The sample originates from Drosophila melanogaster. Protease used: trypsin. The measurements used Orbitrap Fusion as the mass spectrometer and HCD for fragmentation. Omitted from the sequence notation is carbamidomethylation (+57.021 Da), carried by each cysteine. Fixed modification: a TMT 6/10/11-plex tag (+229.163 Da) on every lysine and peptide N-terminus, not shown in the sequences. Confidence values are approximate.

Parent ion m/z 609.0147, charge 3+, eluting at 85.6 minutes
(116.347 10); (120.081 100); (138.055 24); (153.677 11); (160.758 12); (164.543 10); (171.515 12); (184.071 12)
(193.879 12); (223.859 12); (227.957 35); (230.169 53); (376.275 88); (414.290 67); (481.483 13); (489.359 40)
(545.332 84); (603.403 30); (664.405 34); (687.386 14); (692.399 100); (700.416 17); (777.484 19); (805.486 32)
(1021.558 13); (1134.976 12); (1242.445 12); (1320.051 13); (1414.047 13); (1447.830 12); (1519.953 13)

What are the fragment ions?
376.275 = y1, 489.359 = y2, 603.403 = y3, 414.290 = b2, 545.332 = b3, 692.399 = b4, 805.486 = b5, 1021.558 = b7, 700.416 = y4-NH3, 664.405 = a4, 777.484 = a5, 120.081 = imm F, 230.169 = cleaved tag

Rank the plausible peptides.
1) LAMFLTDSNNIK - secure